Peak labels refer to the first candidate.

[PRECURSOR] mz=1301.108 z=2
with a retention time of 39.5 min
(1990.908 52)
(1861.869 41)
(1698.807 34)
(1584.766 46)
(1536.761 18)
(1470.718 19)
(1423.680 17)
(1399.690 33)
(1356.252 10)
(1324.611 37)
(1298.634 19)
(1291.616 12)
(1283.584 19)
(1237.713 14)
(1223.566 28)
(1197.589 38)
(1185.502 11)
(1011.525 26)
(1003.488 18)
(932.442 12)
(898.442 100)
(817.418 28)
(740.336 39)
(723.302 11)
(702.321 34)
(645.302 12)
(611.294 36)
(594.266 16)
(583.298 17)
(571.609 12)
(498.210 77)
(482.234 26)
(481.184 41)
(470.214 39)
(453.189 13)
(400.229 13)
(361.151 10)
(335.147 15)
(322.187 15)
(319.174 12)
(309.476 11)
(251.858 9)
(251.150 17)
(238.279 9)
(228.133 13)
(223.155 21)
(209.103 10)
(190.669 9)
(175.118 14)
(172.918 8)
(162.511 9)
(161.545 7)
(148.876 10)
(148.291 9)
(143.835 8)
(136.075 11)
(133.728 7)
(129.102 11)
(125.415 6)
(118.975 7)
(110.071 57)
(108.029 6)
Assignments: 175.12 y1, 319.17 y3, 482.23 y4, 645.30 y5, 702.32 y6, 898.44 y8, 1011.53 y9, 1197.59 y11, 1298.63 y12, 1399.69 y13, 1470.72 y14, 1584.77 y16, 1698.81 y17, 1861.87 y18, 1990.91 y19, 361.15 b3, 498.21 b4, 611.29 b5, 740.34 b6, 1185.50 b11-NH3, 470.21 a4, 583.30 a5, 209.10 int(AH), 223.16 int(HI-CO), 251.15 int(HI), 322.19 int(AHI), 110.07 immonium H, 136.08 immonium Y
Suggested sequence: W[+31.9898]AAHIEYNGGATTGELPVGYYGSR
Estimated confidence: 0.85
Also possible: another sequence or form (0.15)
PTMs: dioxidation on W1; Formula: C116H165N31O38; Bonds covered: 17 of 23; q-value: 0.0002; Stretches of unproven order: W1-A3, G14-E15, P17-V18, G22-S23

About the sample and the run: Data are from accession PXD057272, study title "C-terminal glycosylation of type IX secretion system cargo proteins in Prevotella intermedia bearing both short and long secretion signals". Organism(s): Prevotella intermedia ATCC 25611 = DSM 20706. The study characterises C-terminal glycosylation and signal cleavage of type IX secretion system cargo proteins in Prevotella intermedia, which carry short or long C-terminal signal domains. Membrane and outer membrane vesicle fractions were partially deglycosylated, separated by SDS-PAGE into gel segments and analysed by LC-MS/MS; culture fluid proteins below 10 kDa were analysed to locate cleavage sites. Sample conditions: strain: ATCC 25611; medium: brain-heart infusion and tryptic soy broth with hemin, vitamin K and cysteine; time: 24 h growth. Peptides were generated by digestion with trypsin. The mass spectrometer was Orbitrap Fusion Lumos.